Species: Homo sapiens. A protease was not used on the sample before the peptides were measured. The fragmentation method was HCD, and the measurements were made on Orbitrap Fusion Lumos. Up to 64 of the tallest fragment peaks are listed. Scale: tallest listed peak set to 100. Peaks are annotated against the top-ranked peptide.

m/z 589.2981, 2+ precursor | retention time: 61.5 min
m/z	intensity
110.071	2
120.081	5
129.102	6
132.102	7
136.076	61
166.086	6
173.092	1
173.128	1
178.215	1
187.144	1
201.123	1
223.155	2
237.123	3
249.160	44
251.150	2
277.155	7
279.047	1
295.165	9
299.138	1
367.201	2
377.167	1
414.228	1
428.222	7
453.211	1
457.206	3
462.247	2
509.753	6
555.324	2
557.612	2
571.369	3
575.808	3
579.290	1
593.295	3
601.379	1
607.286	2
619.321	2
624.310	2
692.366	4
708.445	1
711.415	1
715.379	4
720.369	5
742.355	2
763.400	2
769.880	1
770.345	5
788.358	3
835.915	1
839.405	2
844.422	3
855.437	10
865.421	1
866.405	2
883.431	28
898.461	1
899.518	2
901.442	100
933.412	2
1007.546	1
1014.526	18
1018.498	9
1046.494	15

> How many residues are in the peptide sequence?
It contains 9 residues.

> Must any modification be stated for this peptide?
Modifications to report: none.

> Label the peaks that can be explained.
132.102 = y1, 295.165 = y2, 715.379 = y5, 844.422 = y6, 901.442 = y7, 1014.526 = y8, 277.155 = b2, 619.321 = b5, 720.369 = b6, 883.431 = b7, 1046.494 = b8, 865.421 = b7-H2O, 866.405 = b7-NH3, 249.160 = a2, 855.437 = a7, 1018.498 = a8, 136.076 = Imm-Y

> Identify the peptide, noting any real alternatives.
YLGERTYYI (99%)

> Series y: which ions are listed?
y1, y2, y5, y6, y7 and y8.

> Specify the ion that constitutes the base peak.
The ion y7 accounts for m/z 901.442: the last 7 residues (GERTYYI), charge 1+.